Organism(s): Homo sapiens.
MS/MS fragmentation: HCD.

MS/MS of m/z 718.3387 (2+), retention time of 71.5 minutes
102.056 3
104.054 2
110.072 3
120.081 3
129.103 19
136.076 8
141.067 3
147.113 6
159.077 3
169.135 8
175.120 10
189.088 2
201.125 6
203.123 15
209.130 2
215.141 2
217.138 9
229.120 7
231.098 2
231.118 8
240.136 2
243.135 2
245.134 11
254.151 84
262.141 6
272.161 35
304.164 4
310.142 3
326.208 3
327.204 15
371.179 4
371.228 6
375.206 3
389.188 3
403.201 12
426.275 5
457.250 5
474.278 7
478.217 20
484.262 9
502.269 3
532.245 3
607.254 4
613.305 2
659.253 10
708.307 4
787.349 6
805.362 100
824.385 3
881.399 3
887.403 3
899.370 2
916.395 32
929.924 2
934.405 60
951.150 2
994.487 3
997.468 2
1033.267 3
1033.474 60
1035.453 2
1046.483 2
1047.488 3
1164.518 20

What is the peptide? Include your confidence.
GTLMVEPTESEDK
Probability: 99%

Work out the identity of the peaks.
102.056: immonium E, 104.054: immonium M, 129.103: y1-H2O, 141.067: b2-H2O, 147.113: y1, 159.077: b2, 201.125: VE-CO internal, 203.123: MV-CO internal, 215.141: TL internal, 217.138: LM-CO internal, 229.120: VE internal, 231.098: TE internal, 231.118: MV internal, 245.134: LM internal, 254.151: b3-H2O, 262.141: y2, 272.161: b3, 375.206: a4, 403.201: b4, 474.278: a5, 478.217: y4, 484.262: b5-H2O, 502.269: b5, 607.254: y5, 613.305: b6-H2O, 659.253: PTESED internal, 708.307: y6, 787.349: y7-H2O, 805.362: y7, 916.395: y8-H2O, 934.405: y8, 1033.474: y9, 1164.518: y10

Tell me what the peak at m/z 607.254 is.
That peak, m/z 607.254, is y5: the last 5 residues (ESEDK), charge 1+.

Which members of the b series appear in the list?
b2, b3, b4 and b5.